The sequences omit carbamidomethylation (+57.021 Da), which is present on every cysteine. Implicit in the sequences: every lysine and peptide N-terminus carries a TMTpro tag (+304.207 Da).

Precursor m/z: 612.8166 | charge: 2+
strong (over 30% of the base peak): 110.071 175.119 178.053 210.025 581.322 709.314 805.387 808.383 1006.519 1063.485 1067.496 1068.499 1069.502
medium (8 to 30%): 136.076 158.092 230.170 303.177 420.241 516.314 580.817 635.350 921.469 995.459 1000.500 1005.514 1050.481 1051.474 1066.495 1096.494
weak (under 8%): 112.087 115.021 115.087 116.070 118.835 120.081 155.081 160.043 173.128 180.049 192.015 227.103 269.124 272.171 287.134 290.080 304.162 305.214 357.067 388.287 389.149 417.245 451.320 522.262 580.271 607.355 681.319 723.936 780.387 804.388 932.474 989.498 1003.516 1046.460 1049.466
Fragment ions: 175.119 -> y1; 304.162 -> y2; 417.245 -> y3; 516.314 -> y4; 805.387 -> y6; 420.241 -> b1; 580.271 -> b2; 709.314 -> b3; 808.383 -> b4; 921.469 -> b5; 158.092 -> y1-NH3; 287.134 -> y2-NH3; 681.319 -> a3; 780.387 -> a4; 389.149 -> internal CEV; 112.087 -> immonium R-NH3; 305.214 -> cleaved tag
Best candidate: DCEVIER
Match probability: 0.99
Mods: only the fixed ones
Chemical formula: C44[13C]7H86N12[15N]2O18S
Calculated monoisotopic mass: 1223.6141 Da
Matched intensity: 27%
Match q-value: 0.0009
Measured neutral mass: 1223.619 Da

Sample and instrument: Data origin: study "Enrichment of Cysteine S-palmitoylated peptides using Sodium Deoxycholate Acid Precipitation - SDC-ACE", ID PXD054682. Organisms in this study: Acyrthosiphon pisum and Mus musculus. The digestion used trypsin. Which fragmentation method? HCD.